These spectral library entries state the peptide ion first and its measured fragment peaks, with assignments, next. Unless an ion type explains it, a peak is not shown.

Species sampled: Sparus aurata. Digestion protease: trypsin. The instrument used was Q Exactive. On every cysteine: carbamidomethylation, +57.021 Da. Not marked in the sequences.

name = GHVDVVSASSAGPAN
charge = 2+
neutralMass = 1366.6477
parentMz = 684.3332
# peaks
110.071 = 49 "imm H"
133.060 = 36 "y1"
195.087 = 38 "b2"
204.097 = 20 "y2"
226.117 = 64 "internal AGP"
258.143 = 12 "internal VSA"
284.122 = 19 "y3-NH3"
294.155 = 27 "b3"
297.154 = 14 "internal AGPA"
301.149 = 100 "y3"
341.144 = 15 "y4-NH3"
358.169 = 64 "y4"
409.180 = 32 "b4"
429.208 = 16 "y5"
480.254 = 19 "a5"
508.248 = 47 "b5"
607.314 = 41 "b6"
694.349 = 12 "b7"
747.372 = 15 "b8-H2O"
765.385 = 21 "b8"
852.417 = 17 "b9"
921.436 = 18 "b10-H2O"
992.470 = 16 "b11-H2O"
1010.481 = 12 "b11"
1067.506 = 41 "b12"
Confidence: confident, 99%

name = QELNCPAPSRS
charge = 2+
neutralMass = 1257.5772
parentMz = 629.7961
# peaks
87.056 = 12 "imm N"
101.071 = 20 "a1"
102.055 = 7 "imm E"
133.043 = 11 "imm C(cam)"
228.134 = 16 "internal LN"
230.113 = 15 "a2"
240.097 = 18 "b2-H2O"
241.081 = 8 "b2-NH3"
258.108 = 15 "b2"
353.181 = 6 "b3-H2O"
354.165 = 8 "b3-NH3"
371.192 = 9 "b3"
388.165 = 6 "internal LNC"
429.209 = 12 "y4-NH3"
446.235 = 36 "y4"
467.223 = 9 "b4-H2O"
468.209 = 10 "b4-NH3"
517.272 = 11 "y5"
577.274 = 10 "b10^2+"
614.325 = 100 "y6"
620.788 = 31 "prec-H2O^2+"
621.290 = 41 "prec-H2O^2+ isotope"
757.334 = 5 "y7-NH3"
774.355 = 22 "y7"
888.397 = 26 "y8"
1001.480 = 17 "y9"
Confidence: confident, 99%